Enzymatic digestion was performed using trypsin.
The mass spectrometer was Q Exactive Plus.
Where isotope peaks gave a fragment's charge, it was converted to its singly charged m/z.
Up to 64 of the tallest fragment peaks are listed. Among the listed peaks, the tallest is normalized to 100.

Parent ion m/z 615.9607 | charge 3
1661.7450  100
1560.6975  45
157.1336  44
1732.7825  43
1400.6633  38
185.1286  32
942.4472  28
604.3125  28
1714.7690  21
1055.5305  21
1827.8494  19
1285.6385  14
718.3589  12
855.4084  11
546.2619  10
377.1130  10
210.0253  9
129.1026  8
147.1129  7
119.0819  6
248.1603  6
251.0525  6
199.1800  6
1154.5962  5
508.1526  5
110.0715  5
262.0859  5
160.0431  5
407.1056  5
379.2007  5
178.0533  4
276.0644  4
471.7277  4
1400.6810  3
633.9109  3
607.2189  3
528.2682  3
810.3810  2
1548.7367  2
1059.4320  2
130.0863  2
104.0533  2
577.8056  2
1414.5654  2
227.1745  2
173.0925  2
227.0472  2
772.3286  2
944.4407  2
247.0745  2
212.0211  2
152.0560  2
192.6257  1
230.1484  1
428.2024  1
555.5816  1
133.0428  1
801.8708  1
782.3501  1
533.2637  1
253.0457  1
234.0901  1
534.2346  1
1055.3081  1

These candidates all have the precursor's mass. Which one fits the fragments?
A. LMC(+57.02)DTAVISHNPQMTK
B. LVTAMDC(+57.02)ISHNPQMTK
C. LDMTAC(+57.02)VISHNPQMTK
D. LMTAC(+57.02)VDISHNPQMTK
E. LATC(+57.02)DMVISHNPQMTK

LATC(+57.02)DMVISHNPQMTK, listed as E.

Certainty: secure
Assigned peaks: 104.0533 immonium M | 110.0715 immonium H | 129.1026 y1-H2O | 130.0863 y1-NH3 | 133.0428 immonium C(cam) | 147.1129 y1 | 157.1336 a2 | 173.0925 int. AT | 185.1286 b2 | 230.1484 y2-H2O | 234.0901 int. TC(+57.02)-CO | 247.0745 int. DM | 248.1603 y2 | 262.0859 int. TC(+57.02) | 276.0644 int. C(+57.02)D | 377.1130 int. TC(+57.02)D | 379.2007 y3 | 407.1056 int. C(+57.02)DM | 471.7277 y8++ | 508.1526 int. TC(+57.02)DM | 528.2682 y9++ | 577.8056 y10++ | 604.3125 y5 | 718.3589 y6 | 855.4084 y7 | 942.4472 y8 | 1055.5305 y9 | 1154.5962 y10 | 1285.6385 y11 | 1400.6633 y12 | 1560.6975 y13 | 1661.7450 y14 | 1714.7690 y15-H2O | 1732.7825 y15